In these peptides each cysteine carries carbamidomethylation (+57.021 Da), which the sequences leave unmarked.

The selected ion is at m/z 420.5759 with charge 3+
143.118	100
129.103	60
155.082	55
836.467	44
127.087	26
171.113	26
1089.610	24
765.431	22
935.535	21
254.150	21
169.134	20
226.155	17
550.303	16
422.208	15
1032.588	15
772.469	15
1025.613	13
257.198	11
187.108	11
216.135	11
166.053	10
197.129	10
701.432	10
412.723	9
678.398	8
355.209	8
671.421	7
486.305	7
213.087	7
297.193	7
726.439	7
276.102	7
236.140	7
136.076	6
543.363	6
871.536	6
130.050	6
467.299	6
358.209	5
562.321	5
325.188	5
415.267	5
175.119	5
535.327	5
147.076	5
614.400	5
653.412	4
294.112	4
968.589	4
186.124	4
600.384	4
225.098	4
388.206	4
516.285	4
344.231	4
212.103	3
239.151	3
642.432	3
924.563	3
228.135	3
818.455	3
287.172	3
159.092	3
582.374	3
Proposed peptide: GLGPVASKKKQM[Oxidation] [99%]
Mods: oxidation on M12
Chemical formula: C54H98N16O16S
Theoretical neutral mass: 1258.7067 Da
Error: -0.7 ppm
Matched intensity: 72%
Bond coverage: 10 of 11
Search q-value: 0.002
Protein: Putative H/ACA ribonucleoprotein complex subunit 4 (dkc-1, O17919)
Residues whose order the peaks leave open: G1-L2
Peak assignments: internal-GP-CO = 127.087, a2 = 143.118, internal-GP = 155.082, y1 = 166.053, internal-PV-CO = 169.134, b2 = 171.113, internal-PV = 197.129, internal-SK = 216.135, b3 = 228.135, internal-GPV = 254.150, internal-KK = 257.198, y2-H2O = 276.102, internal-ASK = 287.172, y2 = 294.112, a4 = 297.193, b4 = 325.188, internal-SKK = 344.231, y3-CH4SO = 358.209, internal-ASKK = 415.267, y3 = 422.208, y4-CH4SO = 486.305, y4 = 550.303, y5-CH4SO = 614.400, y5 = 678.398, y6-CH4SO = 701.432, y6 = 765.431, y7-CH4SO = 772.469, y7-H2O = 818.455, y7 = 836.467, y8-CH4SO = 871.536, y8 = 935.535, y9-CH4SO = 968.589, y10-CH4SO = 1025.613, y9 = 1032.588, y10 = 1089.610

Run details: Sample origin: Caenorhabditis elegans. Conditions of this sample: strain: syp-4::ha(ie29); gfp::cosa-1(meIs8); genotype: HA-tagged SYP-4, GFP-tagged COSA-1; material: meiotic nuclei from germline; time: young adult (48 hours after L1); medium: peptone-enriched nematode growth medium with E. coli OP50; treatment: bait: anti-HA antibody (SYP-4::HA); extract: anti-HA immunoprecipitation, in-gel digestion. Peptides were produced with chymotrypsin as the protease.